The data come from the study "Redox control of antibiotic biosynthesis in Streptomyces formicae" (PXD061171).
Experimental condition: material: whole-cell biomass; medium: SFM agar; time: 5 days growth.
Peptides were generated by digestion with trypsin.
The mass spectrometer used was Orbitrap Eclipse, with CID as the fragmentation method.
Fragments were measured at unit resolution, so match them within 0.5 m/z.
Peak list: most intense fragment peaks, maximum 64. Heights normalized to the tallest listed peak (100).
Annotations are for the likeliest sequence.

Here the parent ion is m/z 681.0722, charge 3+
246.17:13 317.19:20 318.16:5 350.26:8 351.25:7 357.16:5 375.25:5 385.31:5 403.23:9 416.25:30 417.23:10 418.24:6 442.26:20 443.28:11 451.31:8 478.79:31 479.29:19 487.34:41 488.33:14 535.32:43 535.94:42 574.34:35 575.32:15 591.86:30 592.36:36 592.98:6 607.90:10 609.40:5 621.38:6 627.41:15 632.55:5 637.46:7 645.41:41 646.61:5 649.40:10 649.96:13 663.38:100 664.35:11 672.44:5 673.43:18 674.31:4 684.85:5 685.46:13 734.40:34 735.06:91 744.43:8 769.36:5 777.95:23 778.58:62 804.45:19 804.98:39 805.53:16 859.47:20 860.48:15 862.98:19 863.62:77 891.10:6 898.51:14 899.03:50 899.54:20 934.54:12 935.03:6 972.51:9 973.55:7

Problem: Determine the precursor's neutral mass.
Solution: Computed: 2040.195 Da. Method: (m/z − 1.00728) × 3.

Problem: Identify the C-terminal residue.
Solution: Arginine, symbol R.

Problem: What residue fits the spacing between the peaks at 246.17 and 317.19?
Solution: Subtraction gives 71.02, which matches the residue mass of alanine (A) (71.04).

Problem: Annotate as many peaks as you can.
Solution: 487.34 [y5], 592.36 [b9²⁺], 574.34 [y6], 734.40 [b12²⁺], 416.25 [y4], 777.95 [b13²⁺], 859.47 [y9], 317.19 [y3], 862.98 [b15²⁺], 673.43 [y7], 575.32 [y6 13C], 627.41 [y13-H2O²⁺], 898.51 [b16²⁺], 488.33 [y5 13C], 246.17 [y2], 934.54 [b17²⁺], 649.40 [b10²⁺], 417.23 [y4 13C], 972.51 [y10], 744.43 [y8], 973.55 [y10 13C], 684.85 [b11²⁺], 674.31 [y7 13C]

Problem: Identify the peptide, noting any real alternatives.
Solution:
  (tmtpro)-LPAIADALLDAVSAVAAR | 99%

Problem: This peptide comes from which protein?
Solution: Transcriptional regulator, IclR family (KY5_0318, A0A291Q1G9), residues 223 to 240.

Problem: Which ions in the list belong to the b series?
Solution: b9, b10, b11, b12, b13, b15, b16 and b17.

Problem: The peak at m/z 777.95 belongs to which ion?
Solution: At m/z 777.95 the ion is b13²⁺, which denotes the first 13 residues (LPAIADALLDAVS), charge 2+.